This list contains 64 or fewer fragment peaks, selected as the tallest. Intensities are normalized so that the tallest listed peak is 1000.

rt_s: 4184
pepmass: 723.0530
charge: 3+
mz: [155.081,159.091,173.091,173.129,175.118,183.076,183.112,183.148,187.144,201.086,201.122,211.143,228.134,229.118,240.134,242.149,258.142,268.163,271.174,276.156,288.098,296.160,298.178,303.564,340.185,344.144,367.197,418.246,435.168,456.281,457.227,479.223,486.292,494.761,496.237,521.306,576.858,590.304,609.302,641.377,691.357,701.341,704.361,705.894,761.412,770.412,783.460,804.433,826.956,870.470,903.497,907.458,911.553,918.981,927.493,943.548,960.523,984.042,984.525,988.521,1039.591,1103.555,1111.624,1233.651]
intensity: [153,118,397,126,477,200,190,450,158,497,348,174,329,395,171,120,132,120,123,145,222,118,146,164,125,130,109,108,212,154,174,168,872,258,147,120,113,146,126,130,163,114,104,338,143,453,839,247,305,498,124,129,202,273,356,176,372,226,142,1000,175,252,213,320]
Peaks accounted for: [(173.091, "a2"), (173.129, "int(SL-CO)"), (183.076, "b2-H2O"), (183.112, "int(SL-H2O)"), (183.148, "int(IP-CO)"), (201.086, "b2"), (201.122, "int(SL)"), (211.143, "int(IP)"), (228.134, "int(LN)"), (242.149, "int(IQ)"), (258.142, "y2-H2O"), (276.156, "y2"), (296.160, "b3-H2O"), (298.178, "int(PSI)"), (340.185, "int(PLE)"), (456.281, "y8++"), (486.292, "y4"), (576.858, "y10++"), (641.377, "y11++"), (705.894, "y12++"), (761.412, "y13-H2O++"), (770.412, "y13++"), (783.460, "y7"), (826.956, "y14++"), (870.470, "y15++"), (911.553, "y8"), (918.981, "y16-NH3++"), (927.493, "y16++"), (984.042, "y17++")]
Ranked matches:
#1 EALNSLEEEIQKPSIPLEK | 0.99
Theoretical neutral mass: 2166.1420 Da | Intensity explained: 53% | Bond coverage: 12 of 18 | Protein's organism: Bos taurus | Measured neutral mass: 2166.137 Da | Order not fixed by the main ion series: E1-A2, I10-Q11, P13-I15, P16-L17, E18-K19
Probable co-eluting peptide: LDIDPSTITWQR, charge 2, m/z 722.87; its peaks: y1 175.118, b2 229.118, b4 457.227, y4 590.304, y6 804.433, y8 988.521

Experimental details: Organism: Bos taurus. Conditions of this sample: strain: German Holstein; material: kidney cortex and medulla; medium: total mixed ration, 15% crude protein. Proteolysis: trypsin. The instrument was Q Exactive HF.